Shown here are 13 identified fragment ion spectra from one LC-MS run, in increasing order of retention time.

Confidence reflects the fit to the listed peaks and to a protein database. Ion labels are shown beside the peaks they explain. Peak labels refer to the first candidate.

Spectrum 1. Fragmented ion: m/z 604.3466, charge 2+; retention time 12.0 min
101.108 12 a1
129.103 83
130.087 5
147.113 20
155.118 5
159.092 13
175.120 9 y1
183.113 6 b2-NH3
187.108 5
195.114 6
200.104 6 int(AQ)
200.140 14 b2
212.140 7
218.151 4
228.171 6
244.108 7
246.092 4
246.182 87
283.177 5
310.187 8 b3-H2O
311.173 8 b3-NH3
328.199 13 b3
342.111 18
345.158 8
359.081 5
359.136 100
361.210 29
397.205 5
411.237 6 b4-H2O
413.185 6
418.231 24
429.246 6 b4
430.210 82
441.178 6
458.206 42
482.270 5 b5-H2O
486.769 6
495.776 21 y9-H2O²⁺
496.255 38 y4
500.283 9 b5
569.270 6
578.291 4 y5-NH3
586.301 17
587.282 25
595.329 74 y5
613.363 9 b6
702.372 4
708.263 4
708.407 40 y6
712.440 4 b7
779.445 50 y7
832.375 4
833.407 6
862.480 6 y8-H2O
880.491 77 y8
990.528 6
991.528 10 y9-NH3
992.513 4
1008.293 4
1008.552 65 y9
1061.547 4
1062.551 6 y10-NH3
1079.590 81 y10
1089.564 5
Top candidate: KAQTAIVGTYR
Reliability: secure

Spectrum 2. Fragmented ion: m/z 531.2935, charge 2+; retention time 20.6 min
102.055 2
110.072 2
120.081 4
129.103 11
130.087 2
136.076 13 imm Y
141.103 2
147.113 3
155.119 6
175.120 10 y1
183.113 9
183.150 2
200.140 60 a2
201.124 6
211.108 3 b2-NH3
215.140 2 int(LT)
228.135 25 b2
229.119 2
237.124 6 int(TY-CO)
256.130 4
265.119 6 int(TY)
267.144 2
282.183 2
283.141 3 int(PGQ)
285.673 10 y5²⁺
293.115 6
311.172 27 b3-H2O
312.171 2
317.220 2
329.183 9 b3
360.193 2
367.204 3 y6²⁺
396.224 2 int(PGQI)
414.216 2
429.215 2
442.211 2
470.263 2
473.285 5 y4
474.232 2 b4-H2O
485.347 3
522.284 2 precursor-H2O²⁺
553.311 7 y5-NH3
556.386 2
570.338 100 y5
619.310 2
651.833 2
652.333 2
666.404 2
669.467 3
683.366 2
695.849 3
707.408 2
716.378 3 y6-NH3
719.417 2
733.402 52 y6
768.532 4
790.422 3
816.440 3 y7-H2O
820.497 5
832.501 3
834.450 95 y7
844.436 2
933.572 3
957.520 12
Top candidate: NLTYPGQIR
Reliability: secure

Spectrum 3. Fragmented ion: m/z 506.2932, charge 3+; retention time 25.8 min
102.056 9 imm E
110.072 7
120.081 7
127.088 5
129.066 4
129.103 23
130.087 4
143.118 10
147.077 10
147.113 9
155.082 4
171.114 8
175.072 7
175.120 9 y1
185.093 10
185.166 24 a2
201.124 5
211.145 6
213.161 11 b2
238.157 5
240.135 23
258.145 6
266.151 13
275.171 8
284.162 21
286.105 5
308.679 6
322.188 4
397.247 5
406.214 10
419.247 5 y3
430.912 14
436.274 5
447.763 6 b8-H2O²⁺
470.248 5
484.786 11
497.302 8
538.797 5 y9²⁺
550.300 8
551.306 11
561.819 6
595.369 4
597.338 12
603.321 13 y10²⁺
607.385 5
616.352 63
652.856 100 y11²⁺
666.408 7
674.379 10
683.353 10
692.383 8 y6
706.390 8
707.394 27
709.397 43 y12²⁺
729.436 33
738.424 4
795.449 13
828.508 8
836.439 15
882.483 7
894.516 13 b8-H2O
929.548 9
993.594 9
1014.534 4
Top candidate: VLVEREVSSVMIR
Reliability: secure
Probably co-isolated: VAGPAEVVEAHALVR (3+), giving b2 171.114, y5 595.369, y6 666.408, y7 795.449, y9 993.594

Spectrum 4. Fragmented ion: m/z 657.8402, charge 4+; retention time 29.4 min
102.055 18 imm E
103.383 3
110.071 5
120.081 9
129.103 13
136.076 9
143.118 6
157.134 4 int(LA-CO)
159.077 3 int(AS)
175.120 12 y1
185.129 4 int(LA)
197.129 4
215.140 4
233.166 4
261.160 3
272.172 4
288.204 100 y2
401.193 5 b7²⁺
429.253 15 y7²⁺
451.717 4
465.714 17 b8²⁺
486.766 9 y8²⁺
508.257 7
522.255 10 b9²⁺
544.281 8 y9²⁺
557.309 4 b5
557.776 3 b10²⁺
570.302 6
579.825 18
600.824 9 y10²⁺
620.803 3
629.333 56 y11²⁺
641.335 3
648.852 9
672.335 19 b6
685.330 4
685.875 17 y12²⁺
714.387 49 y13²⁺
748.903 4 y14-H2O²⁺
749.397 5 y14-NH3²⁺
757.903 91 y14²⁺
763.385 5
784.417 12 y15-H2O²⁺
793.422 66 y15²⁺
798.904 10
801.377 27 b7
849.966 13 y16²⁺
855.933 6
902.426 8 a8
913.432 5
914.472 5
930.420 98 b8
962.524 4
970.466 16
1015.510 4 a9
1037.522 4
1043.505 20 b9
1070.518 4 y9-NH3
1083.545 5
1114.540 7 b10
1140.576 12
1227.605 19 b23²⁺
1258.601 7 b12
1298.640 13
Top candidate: LREASDEELASGLGIDDNRIADLR
Reliability: secure

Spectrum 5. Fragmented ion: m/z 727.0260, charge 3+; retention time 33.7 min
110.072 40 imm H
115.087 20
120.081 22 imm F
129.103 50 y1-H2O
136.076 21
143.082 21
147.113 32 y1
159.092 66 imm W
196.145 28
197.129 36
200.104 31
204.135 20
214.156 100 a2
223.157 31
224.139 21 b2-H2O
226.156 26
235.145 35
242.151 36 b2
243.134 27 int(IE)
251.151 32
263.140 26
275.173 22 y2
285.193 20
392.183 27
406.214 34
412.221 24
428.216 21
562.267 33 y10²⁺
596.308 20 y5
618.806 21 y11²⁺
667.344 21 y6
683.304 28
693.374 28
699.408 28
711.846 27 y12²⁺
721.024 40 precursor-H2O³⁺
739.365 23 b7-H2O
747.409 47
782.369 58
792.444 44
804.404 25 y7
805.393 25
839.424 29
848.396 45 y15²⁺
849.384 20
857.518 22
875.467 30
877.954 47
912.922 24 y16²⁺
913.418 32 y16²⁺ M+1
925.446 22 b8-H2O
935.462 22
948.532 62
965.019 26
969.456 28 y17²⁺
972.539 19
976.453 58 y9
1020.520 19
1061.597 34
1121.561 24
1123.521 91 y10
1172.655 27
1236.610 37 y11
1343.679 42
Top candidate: QIIESGEWIFGDHASSFQK
Reliability: secure
Probably co-isolated: VYELGVVANYVAR (2+), giving b2 263.140, b3 392.183, y6 693.374, y7 792.444, y9 948.532

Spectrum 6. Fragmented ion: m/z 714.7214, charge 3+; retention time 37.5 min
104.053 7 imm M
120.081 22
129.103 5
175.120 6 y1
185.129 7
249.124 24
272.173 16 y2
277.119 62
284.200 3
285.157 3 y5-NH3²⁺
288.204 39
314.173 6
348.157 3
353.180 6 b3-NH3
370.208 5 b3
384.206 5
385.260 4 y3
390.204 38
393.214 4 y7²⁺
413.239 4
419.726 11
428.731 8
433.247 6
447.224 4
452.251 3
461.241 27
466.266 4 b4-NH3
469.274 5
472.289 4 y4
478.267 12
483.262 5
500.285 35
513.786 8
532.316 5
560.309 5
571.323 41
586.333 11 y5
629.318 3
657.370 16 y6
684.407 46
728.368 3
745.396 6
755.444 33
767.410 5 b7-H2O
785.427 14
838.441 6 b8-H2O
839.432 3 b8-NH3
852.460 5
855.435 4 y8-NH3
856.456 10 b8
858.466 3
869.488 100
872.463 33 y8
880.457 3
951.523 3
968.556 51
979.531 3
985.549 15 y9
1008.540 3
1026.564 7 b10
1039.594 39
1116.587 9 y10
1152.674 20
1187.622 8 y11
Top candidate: QQILSQSAVAMLSQANSLPR
Reliability: secure
Probably co-isolated: FELAVNALAPDLR (2+), giving b2 277.119, y2 288.204, b3 390.204, b4 461.241, y4 500.285, b5 560.309, y5 571.323, y6 684.407, b7 745.396, y7 755.444, y8 869.488, y9 968.556, y10 1039.594, y11 1152.674

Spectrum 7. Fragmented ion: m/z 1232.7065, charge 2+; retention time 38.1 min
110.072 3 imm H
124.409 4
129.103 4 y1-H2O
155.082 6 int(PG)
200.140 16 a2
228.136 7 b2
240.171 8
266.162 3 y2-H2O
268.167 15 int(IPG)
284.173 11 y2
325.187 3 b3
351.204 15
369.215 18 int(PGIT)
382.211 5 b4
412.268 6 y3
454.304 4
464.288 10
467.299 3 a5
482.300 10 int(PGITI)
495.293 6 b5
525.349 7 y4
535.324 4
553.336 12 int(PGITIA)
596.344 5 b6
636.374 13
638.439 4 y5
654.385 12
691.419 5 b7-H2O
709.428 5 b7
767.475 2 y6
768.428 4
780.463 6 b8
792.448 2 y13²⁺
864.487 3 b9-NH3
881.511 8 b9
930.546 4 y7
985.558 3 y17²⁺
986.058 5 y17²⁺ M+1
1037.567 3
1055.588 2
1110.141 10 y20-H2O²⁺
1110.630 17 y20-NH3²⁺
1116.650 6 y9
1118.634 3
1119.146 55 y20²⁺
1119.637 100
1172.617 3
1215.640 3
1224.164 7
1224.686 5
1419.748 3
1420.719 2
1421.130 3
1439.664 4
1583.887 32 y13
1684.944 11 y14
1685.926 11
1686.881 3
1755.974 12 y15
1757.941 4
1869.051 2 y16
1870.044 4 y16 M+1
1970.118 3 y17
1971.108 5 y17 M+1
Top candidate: NIPGITIATPEQLSVYEILKHK
Reliability: secure

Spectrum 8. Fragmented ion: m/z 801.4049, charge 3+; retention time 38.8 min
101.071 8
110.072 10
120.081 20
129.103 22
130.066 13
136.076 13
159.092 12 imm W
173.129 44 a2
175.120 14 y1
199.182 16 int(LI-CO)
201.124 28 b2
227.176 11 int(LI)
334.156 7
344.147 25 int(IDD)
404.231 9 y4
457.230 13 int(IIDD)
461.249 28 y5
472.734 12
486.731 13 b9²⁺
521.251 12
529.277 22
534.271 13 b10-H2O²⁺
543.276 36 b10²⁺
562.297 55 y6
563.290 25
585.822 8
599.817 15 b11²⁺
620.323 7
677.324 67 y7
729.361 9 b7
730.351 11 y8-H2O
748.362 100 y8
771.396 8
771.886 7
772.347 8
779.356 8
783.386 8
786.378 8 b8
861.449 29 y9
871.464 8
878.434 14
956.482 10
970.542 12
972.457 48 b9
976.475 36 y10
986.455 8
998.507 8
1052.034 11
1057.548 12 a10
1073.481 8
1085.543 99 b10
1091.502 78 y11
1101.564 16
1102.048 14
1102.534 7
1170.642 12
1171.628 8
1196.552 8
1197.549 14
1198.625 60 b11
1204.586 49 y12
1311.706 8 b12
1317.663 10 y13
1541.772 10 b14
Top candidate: TVEGRGEGWLIIDDLADTGGTAR
Reliability: secure

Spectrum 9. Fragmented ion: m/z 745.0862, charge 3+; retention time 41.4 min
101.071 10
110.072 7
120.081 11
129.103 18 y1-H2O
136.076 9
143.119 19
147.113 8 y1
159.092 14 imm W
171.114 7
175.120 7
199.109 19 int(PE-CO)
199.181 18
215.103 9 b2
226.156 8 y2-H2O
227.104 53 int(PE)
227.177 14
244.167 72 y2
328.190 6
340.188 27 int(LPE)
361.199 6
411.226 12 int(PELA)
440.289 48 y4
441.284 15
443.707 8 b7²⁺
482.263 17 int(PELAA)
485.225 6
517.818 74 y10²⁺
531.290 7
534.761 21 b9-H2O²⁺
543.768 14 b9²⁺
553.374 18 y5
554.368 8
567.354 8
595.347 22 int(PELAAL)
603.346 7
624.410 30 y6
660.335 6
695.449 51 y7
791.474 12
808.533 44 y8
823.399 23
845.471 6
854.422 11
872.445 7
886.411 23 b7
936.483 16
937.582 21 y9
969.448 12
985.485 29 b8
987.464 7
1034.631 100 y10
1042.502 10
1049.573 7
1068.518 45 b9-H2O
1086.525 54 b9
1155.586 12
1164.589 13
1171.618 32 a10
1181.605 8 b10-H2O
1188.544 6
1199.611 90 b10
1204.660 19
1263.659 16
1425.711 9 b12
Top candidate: VDWAREEVTLPELAALPVPK
Reliability: secure
Probably co-isolated: LIVDLIYEGGLER (2+), giving y1 175.120, b2 227.177, y5 531.290, y6 660.335, y7 823.399, y8 936.483, y9 1049.573, y10 1164.589, y11 1263.659

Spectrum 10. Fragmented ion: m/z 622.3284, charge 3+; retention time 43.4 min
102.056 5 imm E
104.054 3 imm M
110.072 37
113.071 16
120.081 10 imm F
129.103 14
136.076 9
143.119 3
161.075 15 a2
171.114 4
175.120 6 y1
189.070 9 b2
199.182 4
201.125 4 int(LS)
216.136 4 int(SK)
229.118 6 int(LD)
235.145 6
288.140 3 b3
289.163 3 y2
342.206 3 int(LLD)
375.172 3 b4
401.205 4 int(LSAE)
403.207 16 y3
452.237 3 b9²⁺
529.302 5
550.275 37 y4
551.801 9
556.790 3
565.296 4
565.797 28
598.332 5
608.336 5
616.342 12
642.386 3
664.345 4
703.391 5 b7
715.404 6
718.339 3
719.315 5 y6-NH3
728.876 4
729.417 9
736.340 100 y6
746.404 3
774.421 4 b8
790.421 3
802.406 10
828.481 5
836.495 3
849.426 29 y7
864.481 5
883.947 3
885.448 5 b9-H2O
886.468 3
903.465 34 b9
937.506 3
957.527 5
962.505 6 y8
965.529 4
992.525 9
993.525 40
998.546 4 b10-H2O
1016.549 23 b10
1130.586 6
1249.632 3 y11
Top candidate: GMVSKLSAELLDAFNNR
Reliability: secure

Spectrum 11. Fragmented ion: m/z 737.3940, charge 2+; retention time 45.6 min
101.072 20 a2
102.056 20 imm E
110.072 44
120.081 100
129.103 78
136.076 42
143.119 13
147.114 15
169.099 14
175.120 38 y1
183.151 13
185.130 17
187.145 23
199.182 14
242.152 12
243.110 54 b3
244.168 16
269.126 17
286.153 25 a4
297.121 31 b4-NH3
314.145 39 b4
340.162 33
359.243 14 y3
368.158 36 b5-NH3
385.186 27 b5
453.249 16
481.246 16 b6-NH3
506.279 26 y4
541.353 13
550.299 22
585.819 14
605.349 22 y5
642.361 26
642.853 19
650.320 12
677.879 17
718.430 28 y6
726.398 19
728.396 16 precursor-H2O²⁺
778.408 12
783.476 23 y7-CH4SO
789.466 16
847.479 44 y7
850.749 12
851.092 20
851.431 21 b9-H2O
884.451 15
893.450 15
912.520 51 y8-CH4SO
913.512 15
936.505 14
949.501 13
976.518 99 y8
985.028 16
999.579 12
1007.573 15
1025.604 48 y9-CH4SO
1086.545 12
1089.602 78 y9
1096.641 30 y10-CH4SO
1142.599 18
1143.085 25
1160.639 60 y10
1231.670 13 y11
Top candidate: AGNAALEELVM[Oxidation]ALR
Reliability: secure

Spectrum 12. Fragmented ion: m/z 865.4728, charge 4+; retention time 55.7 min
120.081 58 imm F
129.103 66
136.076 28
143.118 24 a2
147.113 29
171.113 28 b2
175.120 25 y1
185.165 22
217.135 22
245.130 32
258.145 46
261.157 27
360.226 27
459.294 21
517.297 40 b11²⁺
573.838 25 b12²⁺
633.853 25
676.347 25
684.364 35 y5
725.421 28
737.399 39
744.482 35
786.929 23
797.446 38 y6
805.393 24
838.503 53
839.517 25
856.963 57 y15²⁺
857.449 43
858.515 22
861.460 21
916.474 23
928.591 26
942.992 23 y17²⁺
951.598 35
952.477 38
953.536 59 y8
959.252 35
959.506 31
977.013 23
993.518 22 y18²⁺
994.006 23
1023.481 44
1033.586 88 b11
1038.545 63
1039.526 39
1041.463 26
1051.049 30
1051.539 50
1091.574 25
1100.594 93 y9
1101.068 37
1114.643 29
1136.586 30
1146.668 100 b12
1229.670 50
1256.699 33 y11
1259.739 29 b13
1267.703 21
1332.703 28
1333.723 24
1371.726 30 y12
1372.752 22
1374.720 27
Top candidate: AVAPLRPAADAIIVDTGDLDIDGVFGVIMQHIR
Reliability: probable
Probably co-isolated: MQRPLVIIAEDVDGEALATLVVNK (3+), giving y1 147.113, y2 261.157, y3 360.226, y4 459.294, b6 725.421, b7 838.503, y9 928.591, y12 1229.670

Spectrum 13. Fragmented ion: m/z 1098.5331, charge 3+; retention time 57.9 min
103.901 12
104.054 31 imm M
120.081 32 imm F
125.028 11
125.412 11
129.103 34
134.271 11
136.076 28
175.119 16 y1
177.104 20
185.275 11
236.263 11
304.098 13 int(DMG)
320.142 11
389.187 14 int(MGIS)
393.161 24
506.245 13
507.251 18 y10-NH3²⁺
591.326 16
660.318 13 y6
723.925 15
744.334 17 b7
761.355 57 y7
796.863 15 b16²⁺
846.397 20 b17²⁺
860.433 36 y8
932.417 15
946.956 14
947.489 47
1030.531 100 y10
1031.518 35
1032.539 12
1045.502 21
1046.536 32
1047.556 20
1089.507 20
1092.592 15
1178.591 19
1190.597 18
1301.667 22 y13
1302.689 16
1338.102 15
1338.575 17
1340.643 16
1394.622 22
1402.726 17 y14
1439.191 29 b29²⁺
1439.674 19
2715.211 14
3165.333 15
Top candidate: THFATADMGISGANFAVAETGTIGLVTNEGNAR
Reliability: probable

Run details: Species in the dataset: Nitratidesulfovibrio vulgaris str. Hildenborough and Methanococcus maripaludis S2. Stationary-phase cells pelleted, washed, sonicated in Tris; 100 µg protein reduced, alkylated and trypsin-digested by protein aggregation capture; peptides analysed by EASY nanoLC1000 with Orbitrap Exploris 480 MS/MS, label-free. Sample details: material: whole cells; medium: CCMA medium, anaerobic, 37 °C; time: stationary phase. Proteolysis was carried out with trypsin. Instrument = Orbitrap Exploris 480; fragmentation = HCD.